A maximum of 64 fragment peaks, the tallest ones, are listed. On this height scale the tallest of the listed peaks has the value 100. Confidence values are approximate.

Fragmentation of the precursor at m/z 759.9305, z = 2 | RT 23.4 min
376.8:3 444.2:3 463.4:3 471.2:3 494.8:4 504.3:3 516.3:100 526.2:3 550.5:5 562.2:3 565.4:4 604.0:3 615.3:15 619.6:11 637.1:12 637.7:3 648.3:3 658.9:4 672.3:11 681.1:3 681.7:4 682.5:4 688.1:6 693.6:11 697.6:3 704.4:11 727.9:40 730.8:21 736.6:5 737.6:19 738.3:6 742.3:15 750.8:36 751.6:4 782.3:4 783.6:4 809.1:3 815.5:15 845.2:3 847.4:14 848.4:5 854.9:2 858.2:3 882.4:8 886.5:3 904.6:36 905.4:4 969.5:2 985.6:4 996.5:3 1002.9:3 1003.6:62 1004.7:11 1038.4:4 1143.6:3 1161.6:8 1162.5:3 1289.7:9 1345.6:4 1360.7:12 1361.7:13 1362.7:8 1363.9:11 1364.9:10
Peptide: [+229.1629]-GNDVGPLSSSK[+229.1629] (99%)
Molecular formula: C59[13C]8H113N15[15N]2O22
Monoisotopic mass: 1517.8455 Da
Mass error: +0.6 ppm
Share of listed intensity explained: 49%
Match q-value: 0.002
Source protein: Arf-GAP with SH3 domain, ANK repeat and PH domain-containing protein 1 (Asap1, Q9QWY8)
Residues: 873-883
Neutral mass: 1517.846 Da
Stretches of unproven order: G1-D3, P6-L7
Fragment annotation:
463.4  y(2)
847.4  y(6)
904.6  y(7)
1003.6  y(8)
516.3  b(3)
615.3  b(4)
672.3  b(5)
882.4  b(7)
969.5  b(8)
1143.6  b(10)
886.5  y(7)-H2O
985.6  y(8)-H2O
1038.4  b(9)-H2O
750.8  p-H2O++
848.4  y(6) isotope
905.4  y(7) isotope
1004.7  y(8) isotope

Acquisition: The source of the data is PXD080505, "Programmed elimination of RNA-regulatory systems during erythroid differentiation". The study's record names Homo sapiens and Mus musculus. Sample conditions: material: sorted blood reticulocytes; method: TMT multiplexed, SPS-MS3 with FAIMS; fraction: BPRP fraction 03. Proteins were cut into peptides with trypsin. Fragmentation was done with CID. Fragment tolerance: 0.5 m/z.